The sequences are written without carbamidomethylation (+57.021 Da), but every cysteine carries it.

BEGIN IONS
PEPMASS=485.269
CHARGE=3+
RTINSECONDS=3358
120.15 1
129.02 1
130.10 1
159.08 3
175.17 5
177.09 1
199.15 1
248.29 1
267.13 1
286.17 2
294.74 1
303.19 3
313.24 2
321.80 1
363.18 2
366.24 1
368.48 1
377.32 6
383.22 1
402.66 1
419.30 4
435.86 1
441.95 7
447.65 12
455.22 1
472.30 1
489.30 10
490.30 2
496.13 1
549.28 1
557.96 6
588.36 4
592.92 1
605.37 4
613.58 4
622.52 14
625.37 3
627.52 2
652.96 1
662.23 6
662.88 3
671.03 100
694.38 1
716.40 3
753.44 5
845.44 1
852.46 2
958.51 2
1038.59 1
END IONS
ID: IPERLEQVWQR (almost certain, 99%)
Modifications: none
Formula: C65H104N20O18
Share of listed intensity explained: 70%
Cleavages seen: 10 of 10
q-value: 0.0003
Neutral mass: 1452.785 Da
Peak labels:
| m/z | ion |
|---|---|
| 671.03 | y10++ |
| 622.52 | y9++ |
| 447.65 | y10+++ |
| 489.30 | y3+ |
| 557.96 | y8++ |
| 175.17 | y1+ |
| 613.58 | y9-H2O++ |
| 588.36 | y4+ |
| 159.08 | imm(W) |
| 303.19 | y2+ |
| 716.40 | y5+ |
| 490.30 | y3+ M+1 |
| 958.51 | y7+ |
| 845.44 | y6+ |

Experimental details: Organisms in this study: Rhizobium sp. Leaf68 and Sphingomonas sp. Leaf257. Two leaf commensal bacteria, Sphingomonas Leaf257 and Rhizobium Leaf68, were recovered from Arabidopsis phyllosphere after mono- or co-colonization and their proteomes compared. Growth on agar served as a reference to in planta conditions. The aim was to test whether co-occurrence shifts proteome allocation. The proteins were cleaved with trypsin. The mass spectrometer used was Orbitrap Fusion, with HCD as the fragmentation method. Fragment m/z values are accurate only to about 0.5.